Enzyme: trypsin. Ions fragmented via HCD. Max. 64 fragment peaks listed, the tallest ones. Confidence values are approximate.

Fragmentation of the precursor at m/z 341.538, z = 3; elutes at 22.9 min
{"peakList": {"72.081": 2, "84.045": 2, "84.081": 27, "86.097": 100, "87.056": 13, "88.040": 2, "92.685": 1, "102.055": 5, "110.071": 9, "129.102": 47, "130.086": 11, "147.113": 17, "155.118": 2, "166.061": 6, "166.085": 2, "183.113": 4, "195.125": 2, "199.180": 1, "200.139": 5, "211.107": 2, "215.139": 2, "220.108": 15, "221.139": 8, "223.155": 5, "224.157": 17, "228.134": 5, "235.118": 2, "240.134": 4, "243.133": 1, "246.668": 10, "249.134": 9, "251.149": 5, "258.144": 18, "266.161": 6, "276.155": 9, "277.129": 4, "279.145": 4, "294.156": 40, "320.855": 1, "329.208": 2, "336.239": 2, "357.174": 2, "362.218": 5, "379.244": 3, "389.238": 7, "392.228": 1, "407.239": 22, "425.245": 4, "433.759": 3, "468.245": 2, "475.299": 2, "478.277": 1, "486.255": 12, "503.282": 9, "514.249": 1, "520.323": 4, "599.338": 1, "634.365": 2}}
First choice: [Carbamidomethyl]-VHIINLEK, 0.80 / VH[Carbamidomethyl]IINLEK, 0.05
The peaks do not settle the modification site.
Observed mass: 1021.592 Da
Peak assignments, taking the likeliest candidate: 72.081 immonium V | 84.045 immonium E-H2O | 84.081 immonium K-NH3 | 86.097 immonium L/I | 87.056 immonium N | 102.055 immonium E | 110.071 immonium H | 129.102 a_1 | 130.086 y_1-NH3 | 147.113 y_1 | 195.125 y_3^2 | 200.139 int IN-CO | 215.139 int LE-CO | 223.155 int HI-CO | 228.134 int IN | 243.133 int LE | 251.149 int HI | 258.144 y_2-H2O | 266.161 a_2 | 276.155 y_2 | 294.156 b_2 | 357.174 int NLE | 379.244 a_3 | 389.238 y_3 | 407.239 b_3 | 425.245 y_7-NH3^2 | 433.759 y_7^2 | 478.277 int HIIN | 486.255 y_4-NH3 | 503.282 y_4 | 520.323 b_4 | 599.338 y_5-NH3 | 634.365 b_5